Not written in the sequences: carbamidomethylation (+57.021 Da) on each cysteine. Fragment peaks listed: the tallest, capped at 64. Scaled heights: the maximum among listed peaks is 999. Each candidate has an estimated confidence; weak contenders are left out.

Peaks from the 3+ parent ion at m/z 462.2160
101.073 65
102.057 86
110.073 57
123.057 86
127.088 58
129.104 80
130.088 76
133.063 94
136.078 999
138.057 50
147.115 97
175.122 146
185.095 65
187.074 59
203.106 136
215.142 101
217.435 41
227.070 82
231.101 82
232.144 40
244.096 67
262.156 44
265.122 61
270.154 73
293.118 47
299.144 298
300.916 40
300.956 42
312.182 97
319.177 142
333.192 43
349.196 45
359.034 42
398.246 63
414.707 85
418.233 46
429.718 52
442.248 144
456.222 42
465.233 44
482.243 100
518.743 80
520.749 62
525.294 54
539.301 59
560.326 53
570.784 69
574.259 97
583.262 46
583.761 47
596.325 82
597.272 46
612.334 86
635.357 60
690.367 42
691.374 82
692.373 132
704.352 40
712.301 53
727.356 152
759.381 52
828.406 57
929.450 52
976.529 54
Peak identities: y1 = 175.122; y2 = 312.182; y4 = 525.294; y5 = 612.334; y6 = 727.356; y7 = 828.406; y7^2 = 414.707; y8 = 929.450; y8^2 = 465.233; y8-18^2 = 456.222; y9-18^2 = 520.749; a2 = 299.144; imm(E) = 102.057; imm(H) = 110.073; imm(Y) = 136.078
Peptide matches: {"YYETTN[+0.9840]SNVHR": "more likely than not"}

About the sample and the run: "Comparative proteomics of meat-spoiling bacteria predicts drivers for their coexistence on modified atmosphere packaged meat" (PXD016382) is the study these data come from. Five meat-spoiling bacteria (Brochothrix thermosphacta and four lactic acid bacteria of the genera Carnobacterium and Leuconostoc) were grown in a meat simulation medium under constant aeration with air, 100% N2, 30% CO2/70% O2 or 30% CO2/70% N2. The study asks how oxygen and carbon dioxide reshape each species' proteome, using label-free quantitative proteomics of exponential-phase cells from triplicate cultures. Digestion of the proteins employed trypsin. Acquired on Q Exactive HF-X with HCD.